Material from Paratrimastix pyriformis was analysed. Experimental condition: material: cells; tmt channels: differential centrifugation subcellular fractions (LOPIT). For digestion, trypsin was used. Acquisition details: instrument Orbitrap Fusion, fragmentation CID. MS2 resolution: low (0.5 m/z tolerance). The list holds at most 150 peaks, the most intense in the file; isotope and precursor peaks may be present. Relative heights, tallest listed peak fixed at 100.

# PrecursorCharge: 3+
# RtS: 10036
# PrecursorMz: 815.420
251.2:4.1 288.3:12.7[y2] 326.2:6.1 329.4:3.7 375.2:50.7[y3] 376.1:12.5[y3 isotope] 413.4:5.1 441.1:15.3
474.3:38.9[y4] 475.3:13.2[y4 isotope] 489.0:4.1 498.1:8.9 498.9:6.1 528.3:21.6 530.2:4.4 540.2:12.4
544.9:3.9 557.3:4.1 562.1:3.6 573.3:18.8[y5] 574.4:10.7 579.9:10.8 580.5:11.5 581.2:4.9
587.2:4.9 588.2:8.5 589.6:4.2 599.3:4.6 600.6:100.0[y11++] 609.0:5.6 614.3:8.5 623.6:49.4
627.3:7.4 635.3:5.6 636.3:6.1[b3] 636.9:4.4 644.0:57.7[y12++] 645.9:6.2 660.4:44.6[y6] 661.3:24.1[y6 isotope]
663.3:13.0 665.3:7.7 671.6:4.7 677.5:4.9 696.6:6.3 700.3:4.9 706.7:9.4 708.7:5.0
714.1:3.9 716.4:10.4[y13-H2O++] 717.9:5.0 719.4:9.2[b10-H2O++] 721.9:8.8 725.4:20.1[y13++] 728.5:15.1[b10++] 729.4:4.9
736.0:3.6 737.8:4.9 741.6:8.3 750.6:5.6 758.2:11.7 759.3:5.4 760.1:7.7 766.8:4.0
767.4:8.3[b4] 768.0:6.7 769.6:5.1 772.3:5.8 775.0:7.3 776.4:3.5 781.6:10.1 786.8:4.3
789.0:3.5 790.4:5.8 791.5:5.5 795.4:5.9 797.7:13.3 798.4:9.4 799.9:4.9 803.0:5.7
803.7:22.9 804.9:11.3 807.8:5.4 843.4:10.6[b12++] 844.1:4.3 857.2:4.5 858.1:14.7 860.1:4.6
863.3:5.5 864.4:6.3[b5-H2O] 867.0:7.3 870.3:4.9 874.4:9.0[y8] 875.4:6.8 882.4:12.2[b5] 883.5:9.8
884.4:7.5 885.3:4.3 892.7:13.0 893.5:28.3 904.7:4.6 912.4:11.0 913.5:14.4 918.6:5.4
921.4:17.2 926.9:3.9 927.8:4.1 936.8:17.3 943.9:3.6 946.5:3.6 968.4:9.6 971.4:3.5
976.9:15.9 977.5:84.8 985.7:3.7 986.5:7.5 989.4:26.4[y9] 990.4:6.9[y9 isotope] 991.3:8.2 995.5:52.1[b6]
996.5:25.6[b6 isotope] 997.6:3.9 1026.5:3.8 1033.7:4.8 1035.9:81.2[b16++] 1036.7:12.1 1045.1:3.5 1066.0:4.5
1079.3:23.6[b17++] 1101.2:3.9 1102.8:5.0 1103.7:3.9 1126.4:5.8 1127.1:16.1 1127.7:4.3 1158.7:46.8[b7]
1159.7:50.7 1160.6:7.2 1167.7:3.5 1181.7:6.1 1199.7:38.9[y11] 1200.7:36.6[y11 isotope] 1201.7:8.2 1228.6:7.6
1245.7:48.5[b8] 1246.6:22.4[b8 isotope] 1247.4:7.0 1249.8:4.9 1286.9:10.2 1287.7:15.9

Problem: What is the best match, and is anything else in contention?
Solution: (+229.16)-VC(+57.02)FMDLYSPLDDVSVVSIR (almost certain, 99%)